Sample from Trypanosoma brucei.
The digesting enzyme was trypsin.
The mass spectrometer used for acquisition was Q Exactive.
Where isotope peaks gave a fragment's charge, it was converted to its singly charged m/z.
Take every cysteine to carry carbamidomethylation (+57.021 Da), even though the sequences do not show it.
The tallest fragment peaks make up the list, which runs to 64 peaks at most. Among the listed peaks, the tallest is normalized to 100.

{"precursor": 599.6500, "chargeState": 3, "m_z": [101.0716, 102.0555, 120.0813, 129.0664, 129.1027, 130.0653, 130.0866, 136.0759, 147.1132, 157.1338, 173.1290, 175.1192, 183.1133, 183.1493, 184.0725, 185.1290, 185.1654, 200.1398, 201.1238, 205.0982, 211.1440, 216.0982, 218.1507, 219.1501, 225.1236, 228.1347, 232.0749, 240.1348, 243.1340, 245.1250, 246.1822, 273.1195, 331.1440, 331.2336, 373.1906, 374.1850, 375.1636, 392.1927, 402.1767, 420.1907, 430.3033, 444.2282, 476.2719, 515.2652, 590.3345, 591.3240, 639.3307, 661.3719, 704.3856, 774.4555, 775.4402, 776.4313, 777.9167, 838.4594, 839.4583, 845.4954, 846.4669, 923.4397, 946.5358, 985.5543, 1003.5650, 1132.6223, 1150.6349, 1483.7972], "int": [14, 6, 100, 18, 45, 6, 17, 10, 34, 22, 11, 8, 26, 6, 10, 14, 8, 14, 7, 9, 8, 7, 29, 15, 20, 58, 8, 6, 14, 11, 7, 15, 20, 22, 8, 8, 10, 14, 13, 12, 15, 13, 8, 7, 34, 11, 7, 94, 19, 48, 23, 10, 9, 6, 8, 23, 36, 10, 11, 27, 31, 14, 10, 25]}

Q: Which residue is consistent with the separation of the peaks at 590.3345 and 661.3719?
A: The match is alanine (A): gap 71.0374, residue mass 71.0371.

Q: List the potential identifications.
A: GAVFGSGAFGTALACVLAK - very high

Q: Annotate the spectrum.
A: {"147.11": "y1", "218.15": "y2", "331.23": "y3", "430.30": "y4", "590.33": "y5", "661.37": "y6", "774.46": "y7", "845.50": "y8", "946.54": "y9", "1003.57": "y10", "1150.63": "y11", "129.07": "b2", "228.13": "b3", "129.10": "y1-H2O", "130.09": "y1-NH3", "201.12": "y2-NH3", "985.55": "y10-H2O", "1132.62": "y11-H2O", "101.07": "a2", "200.14": "a3", "157.13": "int. AL-CO", "185.13": "int. AL", "205.10": "int. FG", "216.10": "int. SGA", "232.07": "int. AC", "273.12": "int. GSGA", "331.14": "int. ACV", "373.19": "int. CVL", "444.23": "int. LACV", "120.08": "imm F"}

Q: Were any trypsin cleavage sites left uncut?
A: No.

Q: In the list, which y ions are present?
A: y1, y2, y3, y4, y5, y6, y7, y8, y9, y10 and y11.